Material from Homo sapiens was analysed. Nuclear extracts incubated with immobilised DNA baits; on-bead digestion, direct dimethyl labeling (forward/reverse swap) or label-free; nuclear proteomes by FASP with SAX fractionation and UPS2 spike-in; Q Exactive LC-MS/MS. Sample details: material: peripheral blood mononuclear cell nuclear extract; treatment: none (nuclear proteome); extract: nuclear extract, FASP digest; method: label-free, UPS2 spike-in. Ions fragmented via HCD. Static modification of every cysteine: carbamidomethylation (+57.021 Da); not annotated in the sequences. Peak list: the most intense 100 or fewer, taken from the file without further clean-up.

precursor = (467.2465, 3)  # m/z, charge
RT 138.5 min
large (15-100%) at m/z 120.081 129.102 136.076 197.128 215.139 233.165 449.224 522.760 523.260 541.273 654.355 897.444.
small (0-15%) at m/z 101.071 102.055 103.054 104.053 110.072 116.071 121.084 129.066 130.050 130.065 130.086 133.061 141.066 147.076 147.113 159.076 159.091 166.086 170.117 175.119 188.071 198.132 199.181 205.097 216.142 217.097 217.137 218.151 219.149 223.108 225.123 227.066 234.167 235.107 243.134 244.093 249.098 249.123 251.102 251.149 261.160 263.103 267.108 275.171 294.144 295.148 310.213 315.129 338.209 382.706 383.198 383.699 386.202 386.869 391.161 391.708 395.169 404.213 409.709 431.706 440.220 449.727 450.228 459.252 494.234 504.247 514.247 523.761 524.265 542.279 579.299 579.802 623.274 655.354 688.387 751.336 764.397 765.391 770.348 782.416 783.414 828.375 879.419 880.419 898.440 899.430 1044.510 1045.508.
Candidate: ELLFDQLHEGAK
Conf.: very strong
Molecular formula: C63H98N16O20 | Calculated monoisotopic mass: 1398.7143 Da | Precursor mass error: +2.4 ppm | Explained intensity: 76% | Cleavages seen: 10 of 11 | Source protein: Protein-L-isoaspartate(D-aspartate) O-methyltransferase (PCMT1, P22061) | Protein positions: 70-81 | Taxon: Homo sapiens | Measured neutral mass: 1398.718 Da
Identified fragments: {"101.071": "imm(Q)", "102.055": "a1", "110.072": "imm(H)", "120.081": "imm(F)", "121.084": "imm(F) iso1", "129.066": "GA internal", "129.102": "y1-H2O", "130.086": "y1-NH3", "147.113": "y1", "215.139": "a2", "216.142": "a2 iso1", "218.151": "y2", "225.123": "b2-H2O", "233.165": "LF-CO internal", "234.167": "LF-CO internal iso1", "235.107": "FD-CO internal", "243.134": "b2", "244.093": "DQ internal", "249.098": "HE-H2O internal", "251.149": "LH internal", "261.160": "LF internal", "263.103": "FD internal", "267.108": "HE internal", "275.171": "y3", "338.209": "b3-H2O", "382.706": "y7-H2O++", "383.198": "y7-NH3++", "383.699": "y7-NH3++ iso1", "386.202": "y4-H2O", "391.161": "FDQ internal", "391.708": "y7++", "395.169": "HEGA internal", "404.213": "y4", "440.220": "y8-H2O++", "449.224": "y8++", "449.727": "y8++ iso1", "450.228": "y8++ iso2", "494.234": "DQLH internal", "504.247": "LFDQ internal", "514.247": "y9-NH3++", "522.760": "y9++", "523.260": "y9++ iso1", "523.761": "y9++ iso2", "524.265": "y9++ iso3", "541.273": "y5", "542.279": "y5 iso1", "579.299": "y10++", "579.802": "y10++ iso1", "654.355": "y6", "655.354": "y6 iso1", "764.397": "y7-H2O", "765.391": "y7-NH3", "782.416": "y7", "783.414": "y7 iso1", "880.419": "y8-NH3", "897.444": "y8", "898.440": "y8 iso1", "1044.510": "y9"}